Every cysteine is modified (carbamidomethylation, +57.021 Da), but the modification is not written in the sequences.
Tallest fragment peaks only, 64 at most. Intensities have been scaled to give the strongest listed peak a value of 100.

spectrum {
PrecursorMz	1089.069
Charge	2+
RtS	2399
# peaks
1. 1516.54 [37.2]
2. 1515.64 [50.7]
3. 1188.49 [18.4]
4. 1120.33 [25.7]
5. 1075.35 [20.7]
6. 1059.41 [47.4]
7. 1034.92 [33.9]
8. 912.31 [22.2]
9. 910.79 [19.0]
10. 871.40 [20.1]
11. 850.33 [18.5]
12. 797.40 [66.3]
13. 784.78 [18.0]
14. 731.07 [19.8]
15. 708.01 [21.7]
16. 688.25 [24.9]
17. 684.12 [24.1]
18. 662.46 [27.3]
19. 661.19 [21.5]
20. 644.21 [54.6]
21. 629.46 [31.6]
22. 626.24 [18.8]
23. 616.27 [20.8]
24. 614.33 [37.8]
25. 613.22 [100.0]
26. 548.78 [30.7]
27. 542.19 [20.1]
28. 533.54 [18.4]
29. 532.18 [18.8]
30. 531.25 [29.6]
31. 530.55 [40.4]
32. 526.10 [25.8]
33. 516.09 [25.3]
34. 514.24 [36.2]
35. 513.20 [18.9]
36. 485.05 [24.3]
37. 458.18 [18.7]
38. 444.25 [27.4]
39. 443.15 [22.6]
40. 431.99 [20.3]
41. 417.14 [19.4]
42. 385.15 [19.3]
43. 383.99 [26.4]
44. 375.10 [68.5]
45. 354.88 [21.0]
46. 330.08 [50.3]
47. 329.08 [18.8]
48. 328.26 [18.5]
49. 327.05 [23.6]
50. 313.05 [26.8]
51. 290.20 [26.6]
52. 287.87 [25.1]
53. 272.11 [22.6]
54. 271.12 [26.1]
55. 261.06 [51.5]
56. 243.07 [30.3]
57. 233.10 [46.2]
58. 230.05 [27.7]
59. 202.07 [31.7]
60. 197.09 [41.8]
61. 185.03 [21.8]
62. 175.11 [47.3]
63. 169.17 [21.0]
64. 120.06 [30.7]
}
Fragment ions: {"613.22": "y(5)", "375.10": "b(3)", "797.40": "y(7)", "644.21": "b(6)-H2O", "261.06": "b(2)", "1515.64": "y(13)", "1059.41": "y(9)", "175.11": "y(1)", "233.10": "a(2)", "530.55": "y(9)^2", "614.33": "y(5) isotope", "1516.54": "y(13) isotope", "243.07": "b(2)-H2O", "531.25": "b(5)-H2O", "444.25": "b(4)-H2O", "662.46": "b(6)", "290.20": "y(2)", "516.09": "y(4)", "684.12": "y(6)", "912.31": "y(8)", "1188.49": "y(10)"}
Peptide call: FINSSLPVMEFDLAPLLDR (prob. 0.99)
Modified residues: none | Elemental formula: C100H157N23O29S | Calculated monoisotopic mass: 2176.1238 Da | Explained intensity: 46% | Protein: LD21615p (Dmel\CG2875, Q9W4R1) | Position in protein: 437-455 | Organism: Drosophila melanogaster | Precursor neutral mass: 2176.123 Da | Order taken from the database: F1-I2, S4-L6, P7-M9

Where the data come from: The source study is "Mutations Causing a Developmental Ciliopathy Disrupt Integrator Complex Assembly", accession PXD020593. Species listed for the study: Drosophila melanogaster and Homo sapiens. Recorded for this sample: strain: S2. Proteins were subjected to digestion with trypsin. What were the spectra measured on? Orbitrap Fusion. Fragment masses are of low resolution, good to about 0.5 m/z.